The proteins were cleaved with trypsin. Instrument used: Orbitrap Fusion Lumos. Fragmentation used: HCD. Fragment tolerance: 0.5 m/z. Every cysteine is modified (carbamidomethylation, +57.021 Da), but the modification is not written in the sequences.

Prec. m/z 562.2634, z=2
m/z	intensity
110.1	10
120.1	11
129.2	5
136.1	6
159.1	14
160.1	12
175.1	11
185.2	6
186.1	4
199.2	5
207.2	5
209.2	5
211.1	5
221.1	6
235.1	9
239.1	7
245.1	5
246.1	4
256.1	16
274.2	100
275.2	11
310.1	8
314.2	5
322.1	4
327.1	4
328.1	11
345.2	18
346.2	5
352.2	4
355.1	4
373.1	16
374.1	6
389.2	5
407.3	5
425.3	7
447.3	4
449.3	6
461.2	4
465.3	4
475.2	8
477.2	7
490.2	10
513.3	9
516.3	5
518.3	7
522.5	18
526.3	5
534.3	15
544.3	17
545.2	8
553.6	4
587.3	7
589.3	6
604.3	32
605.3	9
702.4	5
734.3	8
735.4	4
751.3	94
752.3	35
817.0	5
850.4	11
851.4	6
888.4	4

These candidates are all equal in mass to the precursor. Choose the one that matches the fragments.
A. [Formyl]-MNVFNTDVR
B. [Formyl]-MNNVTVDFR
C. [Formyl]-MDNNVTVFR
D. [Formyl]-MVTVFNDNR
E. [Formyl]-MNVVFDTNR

Answer: A

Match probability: 90%
Peak labels: 274.2 y2+, 751.3 y6+, 752.3 y6+ iso1, 604.3 y5+, 345.2 a3+, 373.1 b3+, 256.1 y2-H2O+ or b2-H2O+, 175.1 y1+, 850.4 y7+, 120.1 imm. F, 490.2 y4+, 605.3 y5+ iso1, 734.3 y6-NH3+, 587.3 y5-NH3+, 851.4 y7+ iso1, 389.2 y3+, 355.1 b3-H2O+